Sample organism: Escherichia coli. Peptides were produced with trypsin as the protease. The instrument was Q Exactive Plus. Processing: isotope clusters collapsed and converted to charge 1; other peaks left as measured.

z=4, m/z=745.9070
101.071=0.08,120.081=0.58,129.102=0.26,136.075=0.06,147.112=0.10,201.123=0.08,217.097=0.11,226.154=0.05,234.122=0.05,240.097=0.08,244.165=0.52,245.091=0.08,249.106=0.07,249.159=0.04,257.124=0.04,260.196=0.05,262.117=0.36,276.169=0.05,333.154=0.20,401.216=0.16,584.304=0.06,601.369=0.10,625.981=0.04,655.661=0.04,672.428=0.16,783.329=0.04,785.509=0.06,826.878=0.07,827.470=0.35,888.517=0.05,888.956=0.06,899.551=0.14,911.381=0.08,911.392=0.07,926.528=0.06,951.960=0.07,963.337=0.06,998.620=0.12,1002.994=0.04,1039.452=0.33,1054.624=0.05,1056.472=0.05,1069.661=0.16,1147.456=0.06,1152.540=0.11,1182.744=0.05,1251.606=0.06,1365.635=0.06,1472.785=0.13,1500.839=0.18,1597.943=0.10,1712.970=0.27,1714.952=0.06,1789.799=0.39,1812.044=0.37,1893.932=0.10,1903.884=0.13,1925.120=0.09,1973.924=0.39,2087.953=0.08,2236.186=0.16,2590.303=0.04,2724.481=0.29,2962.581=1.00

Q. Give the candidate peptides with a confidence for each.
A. QQSNDRAQQIVDATDKLAVNIGLEILK
Probability correct: 0.99

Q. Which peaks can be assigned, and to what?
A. {"101.071": "a1", "129.102": "y1-H2O", "147.112": "y1", "240.097": "b2-NH3", "257.124": "b2", "260.196": "y2", "672.428": "y6", "783.329": "b7-NH3", "785.509": "y7", "826.878": "b15-H2O^2", "899.551": "y8", "911.392": "b8-NH3", "998.620": "y9", "1039.452": "b9-NH3", "1056.472": "b9", "1069.661": "y10", "1152.540": "b10-NH3", "1182.744": "y11", "1251.606": "b11-NH3", "1365.635": "b12-H2O", "1597.943": "y15", "1712.970": "y16", "1812.044": "y17", "1893.932": "b17-H2O", "1925.120": "y18", "2590.303": "b24-H2O", "2724.481": "y25"}

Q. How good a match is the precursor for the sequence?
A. Calculated m/z: 745.9070; error: 0.0 ppm.